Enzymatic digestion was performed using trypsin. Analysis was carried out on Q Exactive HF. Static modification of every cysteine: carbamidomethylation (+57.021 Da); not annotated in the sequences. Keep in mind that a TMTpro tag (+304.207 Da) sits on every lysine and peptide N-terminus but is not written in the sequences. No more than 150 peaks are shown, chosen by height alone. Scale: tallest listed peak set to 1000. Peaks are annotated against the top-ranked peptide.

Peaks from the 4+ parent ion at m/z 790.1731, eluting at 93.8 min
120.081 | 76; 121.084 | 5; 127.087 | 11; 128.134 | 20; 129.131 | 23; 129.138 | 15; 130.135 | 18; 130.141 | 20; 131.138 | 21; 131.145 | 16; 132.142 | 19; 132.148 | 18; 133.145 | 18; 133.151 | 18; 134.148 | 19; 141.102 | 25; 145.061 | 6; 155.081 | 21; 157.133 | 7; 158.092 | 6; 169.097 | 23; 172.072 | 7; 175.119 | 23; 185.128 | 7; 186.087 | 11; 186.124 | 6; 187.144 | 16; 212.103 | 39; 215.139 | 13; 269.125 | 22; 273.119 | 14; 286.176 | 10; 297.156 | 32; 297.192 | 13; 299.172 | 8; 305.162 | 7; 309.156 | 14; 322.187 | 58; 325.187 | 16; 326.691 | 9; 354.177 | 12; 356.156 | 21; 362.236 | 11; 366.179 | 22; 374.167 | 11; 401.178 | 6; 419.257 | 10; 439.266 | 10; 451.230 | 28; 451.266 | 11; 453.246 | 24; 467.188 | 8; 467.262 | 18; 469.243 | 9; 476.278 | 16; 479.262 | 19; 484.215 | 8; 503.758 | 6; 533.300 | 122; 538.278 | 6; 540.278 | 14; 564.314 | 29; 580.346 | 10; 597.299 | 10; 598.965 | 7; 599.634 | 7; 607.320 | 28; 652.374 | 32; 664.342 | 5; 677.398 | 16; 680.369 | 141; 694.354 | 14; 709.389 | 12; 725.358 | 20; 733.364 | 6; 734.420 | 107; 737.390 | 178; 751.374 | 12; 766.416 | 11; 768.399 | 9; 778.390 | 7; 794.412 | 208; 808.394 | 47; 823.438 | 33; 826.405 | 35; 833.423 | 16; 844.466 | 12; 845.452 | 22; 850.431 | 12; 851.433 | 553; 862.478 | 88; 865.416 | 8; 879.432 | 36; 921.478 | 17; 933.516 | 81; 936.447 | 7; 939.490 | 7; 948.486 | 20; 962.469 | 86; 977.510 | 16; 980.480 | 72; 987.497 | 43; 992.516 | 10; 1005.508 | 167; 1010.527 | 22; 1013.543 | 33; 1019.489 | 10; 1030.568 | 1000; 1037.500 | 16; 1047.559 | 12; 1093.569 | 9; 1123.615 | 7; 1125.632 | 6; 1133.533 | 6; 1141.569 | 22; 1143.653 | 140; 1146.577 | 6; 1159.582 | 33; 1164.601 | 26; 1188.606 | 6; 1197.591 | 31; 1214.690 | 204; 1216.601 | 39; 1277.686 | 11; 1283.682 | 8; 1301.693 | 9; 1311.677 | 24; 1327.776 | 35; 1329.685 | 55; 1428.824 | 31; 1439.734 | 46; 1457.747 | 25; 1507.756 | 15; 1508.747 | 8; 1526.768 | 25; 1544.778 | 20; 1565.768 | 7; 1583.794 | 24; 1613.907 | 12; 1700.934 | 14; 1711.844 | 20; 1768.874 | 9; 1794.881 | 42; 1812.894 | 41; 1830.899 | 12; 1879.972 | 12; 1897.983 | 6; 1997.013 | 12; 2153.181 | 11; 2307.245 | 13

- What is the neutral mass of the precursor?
  The calculation (m/z − 1.00728) × 4 returns 3156.663 Da.

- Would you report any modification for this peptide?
  No, nothing to report.

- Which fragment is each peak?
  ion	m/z
y1+ +R	175.119
y2+ +F	322.187
y3+ +E	451.230
y4+ +I	564.314
y5+ +L	677.398
y6+ +G	734.420
y7+ +Q	862.478
y8+ +A	933.516
y8++	467.262
y9+ +P	1030.568
y10+ +L	1143.653
y11+ +A	1214.690
y12+ +I	1327.776
y13+ +T	1428.824
y15+ +GQ	1613.907
y16+ +S	1700.934
y21+	2153.181
y23+ +PG	2307.245
b1+ +G	362.236
b2+ +G	419.257
b3+ +G	476.278
b4+ +G	533.300
b5+ +F	680.369
b6+ +G	737.390
b7+ +G	794.412
b8+ +G	851.433
b9+ +P	948.486
b10+ +G	1005.508
b12+ +PG	1159.582
b13+ +G	1216.601
b14+ +L	1329.685
b15+ +Q	1457.747
b16+ +S	1544.778
b19+ +GQT	1830.899
y1-NH3+	158.092
y2-NH3+	305.162
y7-H2O+	844.466
y7-NH3+	845.452
y9-NH3+	1013.543
y10-H2O+	1125.632
b8-H2O+	833.423
b10-H2O+	987.497
b12-H2O+	1141.569
b14-H2O+	1311.677
b15-H2O+	1439.734
b16-H2O+	1526.768
b17-H2O+	1583.794
b18-H2O+	1711.844
b19-H2O+	1812.894
b21-H2O+	1997.013
a5+	652.374
a7+	766.416
a8+	823.438
a10+	977.510
a13+	1188.606
a14+	1301.693
int. GP-CO	127.087
int. PA-CO	141.102
int. SG	145.061
int. GP	155.081
int. IA-CO	157.133
int. PA	169.097
int. GGG	172.072
int. IA	185.128
int. GQ	186.087
int. TI-CO	187.144
int. GGP	212.103
int. TI	215.139
int. GGGP	269.125
int. QSG	273.119
int. TIA	286.176
int. PAQ	297.156
int. GLQ	299.172
int. GPGP	309.156
int. PGGL	325.187
int. PAQG	354.177
int. PGPGG	366.179
int. SGQT	374.167
int. QSGQ	401.178
int. PGGLQ	453.246
int. PGPGGL	479.262
int. PGGLQS	540.278
int. PAQGLI	580.346
Imm-F	120.081
tag reporter	128.134
tag reporter	129.131
tag reporter	129.138
tag reporter	130.135
tag reporter	130.141
tag reporter	131.138
tag reporter	131.145
tag reporter	132.142
tag reporter	132.148
tag reporter	133.145
tag reporter	133.151
tag reporter	134.148
Imm-F 13C	121.084

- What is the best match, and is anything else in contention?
  GGGGFGGGPGPGGLQSGQTIALPAQGLIEFR (99%)